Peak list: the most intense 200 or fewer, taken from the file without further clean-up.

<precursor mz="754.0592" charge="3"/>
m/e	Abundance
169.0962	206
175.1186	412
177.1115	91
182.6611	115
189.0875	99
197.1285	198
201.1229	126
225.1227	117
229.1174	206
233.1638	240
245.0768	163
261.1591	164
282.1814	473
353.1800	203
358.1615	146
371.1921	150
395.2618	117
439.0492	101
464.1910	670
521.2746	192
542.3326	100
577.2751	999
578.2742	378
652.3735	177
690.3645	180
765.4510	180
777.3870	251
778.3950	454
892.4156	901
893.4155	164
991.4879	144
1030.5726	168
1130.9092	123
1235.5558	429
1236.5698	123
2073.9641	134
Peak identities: internal PA (169.0962); y1+ (175.1186); internal SL (201.1229); b2-H2O+ (225.1227); internal ID (229.1174); internal IF-CO (233.1638); internal DE (245.0768); internal IF (261.1591); internal PAI (282.1814); b3-H2O+ (353.1800); internal IDE (358.1615); b3+ (371.1921); internal PAII (395.2618); y3+ (464.1910); b5-H2O+ (521.2746); internal PAIIF (542.3326); y4+ (577.2751); y4+ M+1 (578.2742); y5+ (690.3645); b7+ (765.4510); y6+ (777.3870); y7+ (892.4156); y7+ M+1 (893.4155); y8+ (991.4879); y10+ (1235.5558); y10+ M+1 (1236.5698)
Peptide call: ELQPAIIFIDEVDSLLC[Carbamidomethyl]ER (confident)
Modifications: carbamidomethylation on C17; Chemical formula: C100H162N24O33S; Monoisotopic mass: 2259.1457 Da; Error: +4.5 ppm; Matched intensity: 82%; From protein: microtubule-severing ATPase (TRIADDRAFT_63994, B3S0V7); Neutral mass: 2259.156 Da; Residues the ladder does not order: E1-Q3, P4-I7, F8-I9, D10-E11, C17-E18

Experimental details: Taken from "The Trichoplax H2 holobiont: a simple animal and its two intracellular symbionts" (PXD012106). The sample comes from Trichoplax sp. H2. The sample: material: whole animals. The peptides result from digestion with trypsin. Instrument = Q Exactive; fragmentation = HCD.